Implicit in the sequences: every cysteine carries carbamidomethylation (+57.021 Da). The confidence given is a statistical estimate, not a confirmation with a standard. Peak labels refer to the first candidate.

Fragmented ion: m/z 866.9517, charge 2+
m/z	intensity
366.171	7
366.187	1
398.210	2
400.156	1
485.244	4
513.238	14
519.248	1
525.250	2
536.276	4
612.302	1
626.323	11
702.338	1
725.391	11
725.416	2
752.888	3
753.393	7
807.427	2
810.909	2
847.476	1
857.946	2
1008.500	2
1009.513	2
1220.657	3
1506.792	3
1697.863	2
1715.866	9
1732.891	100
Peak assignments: 1732.89: parent, 513.24: b4, 725.39: b6, 626.32: b5, 366.17: b3, 485.24: a4, 536.28: y4, 752.89: y13^2+, 1220.66: y11, 857.95: parent-H2O^2+, 807.43: y7, 1008.50: y9, 519.25: y4-NH3, 400.16: internal DHF
Possible peptides:
  LDHFIVSNGTLFNQK (prob. 0.99)
Elemental formula: C79H121N21O23
Calculated monoisotopic mass: 1731.8944 Da
Explained intensity: 83%
Observed mass: 1731.889 Da

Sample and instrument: The proteins were cleaved with trypsin.